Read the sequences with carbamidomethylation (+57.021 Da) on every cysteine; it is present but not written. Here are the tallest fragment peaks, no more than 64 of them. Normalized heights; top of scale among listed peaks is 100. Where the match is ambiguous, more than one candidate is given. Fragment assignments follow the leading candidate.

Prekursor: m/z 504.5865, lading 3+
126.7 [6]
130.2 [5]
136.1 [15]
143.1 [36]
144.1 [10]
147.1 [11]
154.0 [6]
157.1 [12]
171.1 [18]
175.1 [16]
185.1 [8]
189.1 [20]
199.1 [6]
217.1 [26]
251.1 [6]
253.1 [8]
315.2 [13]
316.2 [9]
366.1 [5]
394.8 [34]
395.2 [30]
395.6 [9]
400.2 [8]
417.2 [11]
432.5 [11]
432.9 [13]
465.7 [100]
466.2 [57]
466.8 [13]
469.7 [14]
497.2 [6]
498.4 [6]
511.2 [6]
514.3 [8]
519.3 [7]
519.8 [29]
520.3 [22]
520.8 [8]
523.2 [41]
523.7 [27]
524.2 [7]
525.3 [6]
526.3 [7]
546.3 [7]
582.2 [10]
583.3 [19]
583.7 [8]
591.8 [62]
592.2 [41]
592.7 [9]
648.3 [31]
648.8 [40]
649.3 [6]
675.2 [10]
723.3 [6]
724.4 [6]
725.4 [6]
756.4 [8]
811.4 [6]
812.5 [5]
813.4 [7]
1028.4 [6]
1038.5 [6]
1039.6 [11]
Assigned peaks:
mz,ion
175.1,y1 +R
417.2,y3 +LE
546.3,y4 +E
675.2,y5 +E
465.7,y7^2 +VR
523.2,y8^2 +D
591.8,y9^2 +H
394.8,y9^3
648.8,y10^2 +L
432.9,y10^3
217.1,b2 +SE
582.2,b5 +LHD
157.1,y1-H2O
400.2,y3-NH3
813.4,y6-H2O
1028.4,y8-NH3
514.3,y8-H2O^2
199.1,b2-H2O
189.1,a2
Best match: SELHDVREELER (confidence 99%)
Modified residues: none; Elemental formula: C62H102N20O24; Monoisotopic mass: 1510.7376 Da; Mass error: +0.1 ppm; Intensity explained: 43%; Bond coverage: 8 of 11; Protein: Chromosome segregation ATPase-like protein (Tery_1496, Q115P1); Measured neutral mass: 1510.738 Da

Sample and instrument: Sampled organism(s): Trichodesmium erythraeum IMS101. Sample conditions: strain: IMS101. Proteins were digested with trypsin. Source instrument: Orbitrap Fusion. Fragments were measured at unit resolution, so match them within 0.5 m/z.